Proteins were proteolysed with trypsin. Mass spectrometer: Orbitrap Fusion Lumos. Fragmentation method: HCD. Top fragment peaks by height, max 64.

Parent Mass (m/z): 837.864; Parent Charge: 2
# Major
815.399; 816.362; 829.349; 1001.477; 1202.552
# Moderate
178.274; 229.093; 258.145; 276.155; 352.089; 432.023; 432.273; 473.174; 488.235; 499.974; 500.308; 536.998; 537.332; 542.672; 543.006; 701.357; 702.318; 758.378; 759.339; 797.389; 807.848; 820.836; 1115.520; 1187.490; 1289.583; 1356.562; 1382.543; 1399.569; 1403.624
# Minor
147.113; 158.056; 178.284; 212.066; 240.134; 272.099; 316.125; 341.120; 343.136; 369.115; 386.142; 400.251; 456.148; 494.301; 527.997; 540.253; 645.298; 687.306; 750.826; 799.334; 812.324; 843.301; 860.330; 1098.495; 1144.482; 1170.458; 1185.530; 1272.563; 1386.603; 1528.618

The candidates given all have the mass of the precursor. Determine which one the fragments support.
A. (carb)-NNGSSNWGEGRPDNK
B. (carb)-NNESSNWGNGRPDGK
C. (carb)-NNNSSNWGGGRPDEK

Candidate C: (carb)-NNNSSNWGGGRPDEK. Count of matched b and y ions: 9 for A, 8 for B and 22 for C.

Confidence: fairly high
Peaks accounted for:
147.113 y1
276.155 y2
488.235 y4
701.357 y6
758.378 y7
815.399 y8
1001.477 y9
1115.520 y10
1202.552 y11
1289.583 y12
645.298 y12++
1403.624 y13
702.318 y13++
759.339 y14++
158.056 b1
272.099 b2
386.142 b3
473.174 b4
860.330 b7
1187.490 b11
1399.569 b13
1528.618 b14
258.145 y2-H2O
797.389 y8-H2O
1098.495 y10-NH3
1185.530 y11-NH3
1272.563 y12-NH3
1386.603 y13-NH3
750.826 y14-NH3++
369.115 b3-NH3
456.148 b4-NH3
843.301 b7-NH3
1170.458 b11-NH3
1382.543 b13-NH3
829.349 precursor-NH3++
229.093 internal NN
316.125 internal NNS